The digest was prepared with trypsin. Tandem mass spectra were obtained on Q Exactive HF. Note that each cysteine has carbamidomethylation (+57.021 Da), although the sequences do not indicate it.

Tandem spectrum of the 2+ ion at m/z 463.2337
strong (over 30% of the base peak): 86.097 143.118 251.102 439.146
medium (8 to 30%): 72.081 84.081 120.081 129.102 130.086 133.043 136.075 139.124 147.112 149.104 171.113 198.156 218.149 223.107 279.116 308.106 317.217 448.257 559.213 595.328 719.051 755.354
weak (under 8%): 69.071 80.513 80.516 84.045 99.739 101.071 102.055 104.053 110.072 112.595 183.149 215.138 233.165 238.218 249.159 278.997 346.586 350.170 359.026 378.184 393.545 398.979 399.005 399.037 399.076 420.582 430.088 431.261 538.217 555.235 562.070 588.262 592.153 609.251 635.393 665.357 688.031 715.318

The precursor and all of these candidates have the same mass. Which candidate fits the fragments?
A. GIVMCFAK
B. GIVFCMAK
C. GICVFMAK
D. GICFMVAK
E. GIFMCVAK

Result: D, GICFMVAK. The b and y ions that match come to 5 for A, 5 for B, 6 for C, 9 for D and 7 for E.

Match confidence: 0.99
Peaks accounted for: {"y1 +K": 147.11, "y2 +A": 218.15, "y3 +V": 317.22, "y4 +M": 448.26, "y5 +F": 595.33, "y6 +C": 755.35, "y6²⁺": 378.18, "b2 +GI": 171.11, "b5 +CFM": 609.25, "y1-H2O": 129.10, "y1-NH3": 130.09, "a2": 143.12, "FM internal": 279.12, "CF internal": 308.11, "CFM internal": 439.15, "CFMV internal": 538.22, "imm(V)": 72.08, "imm(K-NH3)": 84.08, "imm(L/I)": 86.10, "imm(M)": 104.05, "imm(F)": 120.08, "imm(C(cam))": 133.04}